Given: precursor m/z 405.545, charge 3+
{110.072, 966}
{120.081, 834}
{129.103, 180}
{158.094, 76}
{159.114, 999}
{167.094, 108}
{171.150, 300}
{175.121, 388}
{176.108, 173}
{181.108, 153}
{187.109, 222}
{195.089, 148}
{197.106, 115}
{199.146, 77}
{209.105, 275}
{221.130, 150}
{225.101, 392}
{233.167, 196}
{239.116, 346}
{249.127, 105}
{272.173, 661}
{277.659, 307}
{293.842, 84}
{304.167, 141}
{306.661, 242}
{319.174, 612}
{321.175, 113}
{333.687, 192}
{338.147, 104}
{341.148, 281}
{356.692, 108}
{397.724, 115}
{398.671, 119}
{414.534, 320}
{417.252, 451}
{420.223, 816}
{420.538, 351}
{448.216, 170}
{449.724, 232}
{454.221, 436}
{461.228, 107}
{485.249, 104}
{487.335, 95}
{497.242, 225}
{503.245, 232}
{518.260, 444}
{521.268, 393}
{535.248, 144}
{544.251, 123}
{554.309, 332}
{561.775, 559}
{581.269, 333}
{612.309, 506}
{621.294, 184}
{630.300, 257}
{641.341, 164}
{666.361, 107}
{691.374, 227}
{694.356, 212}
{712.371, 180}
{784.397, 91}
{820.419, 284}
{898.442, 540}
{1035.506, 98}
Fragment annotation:
110.07	immonium H
158.09	y1-NH3
159.11	a2
175.12	y1
187.11	b2
319.17	y3
338.15	internal AHE
420.22	y4
521.27	y5
581.27	b6
666.36	a7
691.37	y7
694.36	b7
820.42	y8
Sequence: SVAHEGLTTGSR (confidence 99%)
Chemical formula: C49H83N17O19; Calculated mass: 1213.6051 Da; Bonds covered: 8 of 11; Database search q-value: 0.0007; Protein match: Lipocalin-like domain-containing protein (C3Y92_17265, A0A4P6HQ33); Position in protein: 37-48
Probable second peptide in the scan: IFTHSHGEASHIER (4+), giving y4 554.31, y5 641.34, y8 898.44, y9 1035.51

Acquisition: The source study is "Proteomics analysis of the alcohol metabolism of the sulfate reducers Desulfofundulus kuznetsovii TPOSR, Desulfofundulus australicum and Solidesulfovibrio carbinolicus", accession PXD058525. Sample conditions: material: cells; genotype: wild type; treatment: electron donor: methanol; dose: 20 mM; medium: sulfate basal medium with cobalt and vitamin B12; time: mid-exponential phase. Proteolysis was carried out with trypsin. Tandem mass spectra were obtained on Orbitrap Exploris 480 by means of HCD fragmentation.